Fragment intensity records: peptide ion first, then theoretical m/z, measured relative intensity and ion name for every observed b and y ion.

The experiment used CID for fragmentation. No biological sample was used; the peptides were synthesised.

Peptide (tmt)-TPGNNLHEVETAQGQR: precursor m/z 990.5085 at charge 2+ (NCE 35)
1) mass: 303.178; I: 30; annotation: y2
2) mass: 331.218; I: 120; annotation: b1
3) mass: 360.199; I: 30; annotation: y3
4) mass: 488.258; I: 40; annotation: y4
5) mass: 546.785; I: 20; annotation: b8 2+
6) mass: 559.295; I: 70; annotation: y5
7) mass: 599.335; I: 30; annotation: b4
8) mass: 660.342; I: 250; annotation: y6
9) mass: 660.841; I: 40; annotation: b10 2+
10) mass: 713.378; I: 70; annotation: b5
11) mass: 746.883; I: 20; annotation: b12 2+
12) mass: 748.366; I: 20; annotation: y13 2+
13) mass: 789.385; I: 120; annotation: y7
14) mass: 810.913; I: 30; annotation: b13 2+
15) mass: 825.403; I: 1000; annotation: y15 2+
16) mass: 826.462; I: 160; annotation: b6
17) mass: 839.423; I: 20; annotation: b14 2+
18) mass: 888.453; I: 280; annotation: y8
19) mass: 903.453; I: 80; annotation: b15 2+
20) mass: 963.521; I: 130; annotation: b7
21) mass: 1017.496; I: 160; annotation: y9
22) mass: 1092.564; I: 150; annotation: b8
23) mass: 1154.555; I: 280; annotation: y10
24) mass: 1191.632; I: 90; annotation: b9
25) mass: 1267.639; I: 80; annotation: y11
26) mass: 1320.675; I: 150; annotation: b10
27) mass: 1381.682; I: 60; annotation: y12
28) mass: 1421.722; I: 20; annotation: b11
29) mass: 1492.759; I: 10; annotation: b12
30) mass: 1495.725; I: 30; annotation: y13
31) mass: 1552.746; I: 30; annotation: y14
32) mass: 1620.818; I: 50; annotation: b13
33) mass: 1649.799; I: 610; annotation: y15
34) mass: 1805.898; I: 70; annotation: b15

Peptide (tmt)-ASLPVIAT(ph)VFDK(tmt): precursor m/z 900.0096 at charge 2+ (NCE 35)
1) mass: 301.207; I: 130; annotation: b1
2) mass: 376.276; I: 890; annotation: y1
3) mass: 388.239; I: 330; annotation: b2
4) mass: 491.303; I: 120; annotation: y2
5) mass: 495.249; I: 30; annotation: y6 2+
6) mass: 501.323; I: 1000; annotation: b3
7) mass: 551.791; I: 20; annotation: y7 2+
8) mass: 598.376; I: 50; annotation: b4
9) mass: 601.325; I: 90; annotation: y8 2+
10) mass: 638.371; I: 530; annotation: y3
11) mass: 649.852; I: 30; annotation: y9 2+
12) mass: 697.445; I: 370; annotation: b5
13) mass: 706.394; I: 20; annotation: y10 2+
14) mass: 737.440; I: 860; annotation: y4
15) mass: 749.910; I: 50; annotation: y11 2+
16) mass: 810.529; I: 500; annotation: b6
17) mass: 881.566; I: 700; annotation: b7
18) mass: 918.453; I: 50; annotation: y5
19) mass: 989.491; I: 120; annotation: y6
20) mass: 1062.580; I: 30; annotation: b8
21) mass: 1102.575; I: 120; annotation: y7
22) mass: 1161.648; I: 40; annotation: b9
23) mass: 1201.643; I: 460; annotation: y8
24) mass: 1298.696; I: 560; annotation: y9
25) mass: 1308.717; I: 100; annotation: b10
26) mass: 1411.780; I: 80; annotation: y10
27) mass: 1423.744; I: 410; annotation: b11
28) mass: 1498.812; I: 80; annotation: y11

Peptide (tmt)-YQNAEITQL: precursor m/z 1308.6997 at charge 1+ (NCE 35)
1) mass: 393.234; I: 20; annotation: b1
2) mass: 521.292; I: 80; annotation: b2
3) mass: 635.335; I: 150; annotation: b3
4) mass: 706.372; I: 220; annotation: b4
5) mass: 835.415; I: 1000; annotation: b5
6) mass: 916.473; I: 20; annotation: y8
7) mass: 948.499; I: 940; annotation: b6
8) mass: 1049.547; I: 480; annotation: b7
9) mass: 1177.605; I: 600; annotation: b8

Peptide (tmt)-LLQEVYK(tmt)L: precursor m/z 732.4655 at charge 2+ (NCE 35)
1) mass: 343.254; I: 220; annotation: b1
2) mass: 376.249; I: 10; annotation: y4 2+
3) mass: 456.338; I: 150; annotation: b2
4) mass: 489.360; I: 120; annotation: y2
5) mass: 561.342; I: 20; annotation: y7 2+
6) mass: 584.397; I: 160; annotation: b3
7) mass: 652.423; I: 420; annotation: y3
8) mass: 666.918; I: 1000; annotation: b7 2+
9) mass: 713.440; I: 230; annotation: b4
10) mass: 751.492; I: 180; annotation: y4
11) mass: 812.508; I: 180; annotation: b5
12) mass: 880.534; I: 180; annotation: y5
13) mass: 975.571; I: 110; annotation: b6
14) mass: 1008.593; I: 210; annotation: y6
15) mass: 1121.677; I: 250; annotation: y7

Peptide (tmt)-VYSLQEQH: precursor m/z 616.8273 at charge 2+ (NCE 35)
1) mass: 284.135; I: 60; annotation: y2
2) mass: 329.239; I: 80; annotation: b1
3) mass: 413.178; I: 80; annotation: y3
4) mass: 452.712; I: 50; annotation: y7 2+
5) mass: 492.302; I: 80; annotation: b2
6) mass: 541.237; I: 30; annotation: y4
7) mass: 579.334; I: 120; annotation: b3
8) mass: 654.321; I: 20; annotation: y5
9) mass: 692.418; I: 210; annotation: b4
10) mass: 741.353; I: 30; annotation: y6
11) mass: 820.477; I: 400; annotation: b5
12) mass: 904.416; I: 70; annotation: y7
13) mass: 949.519; I: 570; annotation: b6
14) mass: 1077.578; I: 1000; annotation: b7

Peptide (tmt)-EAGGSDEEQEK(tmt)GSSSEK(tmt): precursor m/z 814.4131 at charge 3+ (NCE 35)
1) mass: 340.195; I: 14; annotation: y4 2+
2) mass: 359.213; I: 233; annotation: b1
3) mass: 376.276; I: 260; annotation: y1
4) mass: 430.250; I: 137; annotation: b2
5) mass: 487.271; I: 137; annotation: b3
6) mass: 505.318; I: 110; annotation: y2
7) mass: 544.293; I: 96; annotation: b4
8) mass: 590.851; I: 603; annotation: y7 2+
9) mass: 592.350; I: 110; annotation: y3
10) mass: 631.325; I: 110; annotation: b5
11) mass: 655.372; I: 192; annotation: y8 2+
12) mass: 679.382; I: 151; annotation: y4
13) mass: 719.401; I: 452; annotation: y9 2+
14) mass: 746.352; I: 835; annotation: b6
15) mass: 766.414; I: 164; annotation: y5
16) mass: 783.922; I: 370; annotation: y10 2+
17) mass: 823.436; I: 260; annotation: y6
18) mass: 838.412; I: 137; annotation: b12 2+
19) mass: 848.444; I: 1000; annotation: y11 2+
20) mass: 875.394; I: 178; annotation: b7
21) mass: 881.928; I: 137; annotation: b13 2+
22) mass: 905.957; I: 55; annotation: y12 2+
23) mass: 925.444; I: 151; annotation: b14 2+
24) mass: 949.473; I: 110; annotation: y13 2+
25) mass: 968.960; I: 123; annotation: b15 2+
26) mass: 977.984; I: 233; annotation: y14 2+
27) mass: 1004.437; I: 205; annotation: b8
28) mass: 1006.495; I: 370; annotation: y15 2+
29) mass: 1033.482; I: 274; annotation: b16 2+
30) mass: 1042.013; I: 699; annotation: y16 2+
31) mass: 1132.496; I: 123; annotation: b9
32) mass: 1180.694; I: 68; annotation: y7
33) mass: 1261.538; I: 205; annotation: b10
34) mass: 1309.736; I: 14; annotation: y8
35) mass: 1437.795; I: 27; annotation: y9

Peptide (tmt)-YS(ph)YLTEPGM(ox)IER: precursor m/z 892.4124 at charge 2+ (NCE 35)
1) mass: 304.162; I: 10; annotation: y2
2) mass: 359.681; I: 10; annotation: y6 2+
3) mass: 393.234; I: 90; annotation: b1
4) mass: 417.246; I: 30; annotation: y3
5) mass: 560.232; I: 70; annotation: b2
6) mass: 564.281; I: 10; annotation: y4
7) mass: 621.302; I: 20; annotation: y5
8) mass: 718.355; I: 1000; annotation: y6
9) mass: 723.295; I: 40; annotation: b3
10) mass: 836.379; I: 350; annotation: b4
11) mass: 847.398; I: 210; annotation: y7
12) mass: 937.427; I: 20; annotation: b5
13) mass: 948.445; I: 210; annotation: y8
14) mass: 1061.530; I: 160; annotation: y9
15) mass: 1066.470; I: 330; annotation: b6
16) mass: 1220.544; I: 10; annotation: b8
17) mass: 1224.593; I: 330; annotation: y10
18) mass: 1367.579; I: 30; annotation: b9
19) mass: 1391.591; I: 30; annotation: y11
20) mass: 1480.663; I: 10; annotation: b10
21) mass: 1609.706; I: 50; annotation: b11

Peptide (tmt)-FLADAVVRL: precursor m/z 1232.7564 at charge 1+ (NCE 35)
1) mass: 377.239; I: 30; annotation: b1
2) mass: 486.340; I: 10; annotation: y4
3) mass: 490.323; I: 60; annotation: b2
4) mass: 557.377; I: 1000; annotation: y5
5) mass: 561.360; I: 70; annotation: b3
6) mass: 672.404; I: 40; annotation: y6
7) mass: 676.387; I: 390; annotation: b4
8) mass: 743.441; I: 20; annotation: y7
9) mass: 747.424; I: 300; annotation: b5
10) mass: 846.492; I: 370; annotation: b6
11) mass: 856.525; I: 30; annotation: y8
12) mass: 945.561; I: 280; annotation: b7
13) mass: 1101.662; I: 450; annotation: b8

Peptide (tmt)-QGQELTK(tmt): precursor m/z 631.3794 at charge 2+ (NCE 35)
1) mass: 358.229; I: 380; annotation: b1
2) mass: 360.229; I: 10; annotation: y4 2+
3) mass: 376.276; I: 430; annotation: y1
4) mass: 415.250; I: 170; annotation: b2
5) mass: 452.769; I: 10; annotation: y6 2+
6) mass: 477.323; I: 360; annotation: y2
7) mass: 543.309; I: 320; annotation: b3
8) mass: 590.407; I: 590; annotation: y3
9) mass: 672.351; I: 590; annotation: b4
10) mass: 719.450; I: 290; annotation: y4
11) mass: 785.435; I: 250; annotation: b5
12) mass: 847.509; I: 120; annotation: y5
13) mass: 886.483; I: 240; annotation: b6
14) mass: 904.530; I: 1000; annotation: y6

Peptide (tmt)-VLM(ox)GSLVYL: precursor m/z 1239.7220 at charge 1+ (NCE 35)
1) mass: 442.323; I: 40; annotation: b2
2) mass: 589.358; I: 50; annotation: b3
3) mass: 646.380; I: 20; annotation: b4
4) mass: 651.371; I: 20; annotation: y6
5) mass: 733.412; I: 100; annotation: b5
6) mass: 846.496; I: 290; annotation: b6
7) mass: 911.491; I: 60; annotation: y8
8) mass: 945.564; I: 1000; annotation: b7
9) mass: 1108.627; I: 850; annotation: b8